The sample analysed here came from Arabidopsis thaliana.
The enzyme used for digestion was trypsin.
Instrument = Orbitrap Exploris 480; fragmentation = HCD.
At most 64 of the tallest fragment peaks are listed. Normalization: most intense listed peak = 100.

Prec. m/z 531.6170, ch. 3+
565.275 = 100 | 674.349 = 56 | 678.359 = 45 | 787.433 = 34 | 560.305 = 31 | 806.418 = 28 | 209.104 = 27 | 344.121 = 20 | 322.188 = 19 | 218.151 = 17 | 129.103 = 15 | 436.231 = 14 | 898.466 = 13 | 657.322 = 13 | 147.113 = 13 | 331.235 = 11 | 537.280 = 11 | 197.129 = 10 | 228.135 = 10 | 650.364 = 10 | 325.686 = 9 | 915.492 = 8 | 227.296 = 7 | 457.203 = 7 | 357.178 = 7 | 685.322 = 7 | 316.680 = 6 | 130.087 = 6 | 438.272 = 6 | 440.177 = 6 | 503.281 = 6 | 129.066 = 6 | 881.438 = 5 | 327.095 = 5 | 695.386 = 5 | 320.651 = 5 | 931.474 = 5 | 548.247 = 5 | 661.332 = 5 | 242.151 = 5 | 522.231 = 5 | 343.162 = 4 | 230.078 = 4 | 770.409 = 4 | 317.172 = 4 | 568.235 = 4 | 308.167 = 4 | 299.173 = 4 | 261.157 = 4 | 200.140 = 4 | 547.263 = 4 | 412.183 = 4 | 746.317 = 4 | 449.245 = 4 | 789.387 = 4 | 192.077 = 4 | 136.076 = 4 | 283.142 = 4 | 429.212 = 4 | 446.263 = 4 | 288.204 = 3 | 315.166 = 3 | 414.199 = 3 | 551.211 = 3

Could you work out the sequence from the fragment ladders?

The precursor ion (m/z 531.6170, charge 3+) has a neutral mass of 1591.829 Da.

y ions: C-terminus first, starting mass water plus a proton (19.018):
y1 147.113: +128.095 = K
y2 218.151: +71.038 = A
y3 331.235: +113.084 = L/I
y4 446.263: +115.028 = D
y5 503.281: +57.018 = G
y6 560.305: +57.024 = G
y7 674.349: +114.044 = N
y8 787.433: +113.084 = L/I
y9 915.492: +128.059 = Q
From the final y ion to the full peptide (MH+): 677.34 = an unassigned stretch

b ions in order from the N-terminus, measured from a proton (1.007):
b2 209.104: +208.097 = possibly A + H
b3 322.188: +113.084 = L/I
b4 436.231: +114.043 = N
b5 565.275: +129.044 = E
b6 678.359: +113.084 = L/I
b7 806.418: +128.059 = Q

Partial sequence: [208.097 Da]LNELQLNGGDLAK. I and L are not distinguished.

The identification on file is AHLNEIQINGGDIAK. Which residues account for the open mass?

208.097: AH, 208.096 by calculation
Peptide mass: 1591.832 Da (calculated).

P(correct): 99%
Peaks accounted for:
y1-H2O	129.103
y1-NH3	130.087
y1	147.113
y2-H2O	200.140
b2	209.104
y2	218.151
int. LN	228.135
int. GGD	230.078
int. IQ	242.151
b5 2+	283.142
b3	322.188
y3	331.235
int. GGDI	343.162
int. NGGD	344.121
int. LNE	357.178
b4	436.231
y4	446.263
y9-H2O 2+	449.245
y5	503.281
a5	537.280
b5-H2O	547.263
b5-NH3	548.247
y6	560.305
b5	565.275
a6	650.364
y7-NH3	657.322
b6-NH3	661.332
y7	674.349
b6	678.359
y8-NH3	770.409
y8	787.433
b7-NH3	789.387
b7	806.418
y9-NH3	898.466
y9	915.492